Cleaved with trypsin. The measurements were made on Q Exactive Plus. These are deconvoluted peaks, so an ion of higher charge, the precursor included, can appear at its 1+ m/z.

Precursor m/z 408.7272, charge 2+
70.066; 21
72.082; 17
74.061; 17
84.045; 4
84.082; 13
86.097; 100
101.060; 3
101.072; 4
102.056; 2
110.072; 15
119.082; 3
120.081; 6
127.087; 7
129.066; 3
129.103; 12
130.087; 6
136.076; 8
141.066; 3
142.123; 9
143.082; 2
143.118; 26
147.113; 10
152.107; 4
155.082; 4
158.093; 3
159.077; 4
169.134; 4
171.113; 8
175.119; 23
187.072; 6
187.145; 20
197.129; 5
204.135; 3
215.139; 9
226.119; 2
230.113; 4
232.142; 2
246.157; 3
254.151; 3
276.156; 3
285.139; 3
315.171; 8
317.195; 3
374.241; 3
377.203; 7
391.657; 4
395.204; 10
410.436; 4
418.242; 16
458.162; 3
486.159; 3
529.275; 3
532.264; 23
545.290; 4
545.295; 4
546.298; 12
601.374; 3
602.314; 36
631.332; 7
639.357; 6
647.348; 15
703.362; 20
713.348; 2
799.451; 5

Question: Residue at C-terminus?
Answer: Lysine, written K.

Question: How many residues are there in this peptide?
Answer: 8 residues.

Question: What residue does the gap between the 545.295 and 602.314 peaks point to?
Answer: Observed difference: 57.019. Matching residue: glycine (G). Residue mass: 57.021.

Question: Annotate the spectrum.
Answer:
147.113  y1
276.156  y2
377.203  y3
545.295  y5
602.314  y6
703.362  y7
215.139  b2
129.103  y1-H2O
130.087  y1-NH3
197.129  b2-H2O
254.151  b3-H2O
187.145  a2
127.087  int. GP-CO
141.066  int. TG-H2O
155.082  int. GP
159.077  int. TG
226.119  int. GPA
70.066  Imm-P
74.061  Imm-T
84.045  Imm-E-H2O
84.082  Imm-K-NH3
86.097  Imm-L/I
102.056  Imm-E

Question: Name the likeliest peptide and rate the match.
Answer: LTGPATEK - probable

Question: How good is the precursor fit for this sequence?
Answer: Error +1.2 ppm vs. calculated m/z 408.7267.

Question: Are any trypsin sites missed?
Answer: None.